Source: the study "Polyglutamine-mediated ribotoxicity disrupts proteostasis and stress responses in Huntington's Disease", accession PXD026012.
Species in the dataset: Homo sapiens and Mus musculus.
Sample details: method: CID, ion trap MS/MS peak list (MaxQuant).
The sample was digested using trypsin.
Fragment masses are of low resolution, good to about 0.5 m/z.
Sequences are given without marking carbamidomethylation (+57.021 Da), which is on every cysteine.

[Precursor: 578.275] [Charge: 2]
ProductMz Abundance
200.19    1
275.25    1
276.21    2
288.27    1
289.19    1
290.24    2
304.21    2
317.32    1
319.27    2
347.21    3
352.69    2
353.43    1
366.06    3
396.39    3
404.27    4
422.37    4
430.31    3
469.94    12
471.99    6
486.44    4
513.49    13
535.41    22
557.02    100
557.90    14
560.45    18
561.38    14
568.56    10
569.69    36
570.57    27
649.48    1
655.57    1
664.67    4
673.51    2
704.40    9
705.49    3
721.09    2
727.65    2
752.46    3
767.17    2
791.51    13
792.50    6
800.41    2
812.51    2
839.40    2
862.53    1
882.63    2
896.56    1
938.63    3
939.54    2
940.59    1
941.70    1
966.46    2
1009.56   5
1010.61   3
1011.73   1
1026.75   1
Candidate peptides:
#1 (carb)-SSFSHYSGLK, 80%
Marked peaks: 569.69: precursor-H2O²⁺, 791.51: y(7), 513.49: y(9)²⁺, 469.94: y(8)²⁺, 704.40: y(6), 792.50: y(7) iso1, 1009.56: b(9), 404.27: y(4), 752.46: b(6), 705.49: y(6) iso1, 347.21: b(3)-H2O, 938.63: y(8), 1010.61: b(9) iso1, 396.39: y(7)²⁺, 352.69: y(6)²⁺, 839.40: b(7), 939.54: y(8) iso1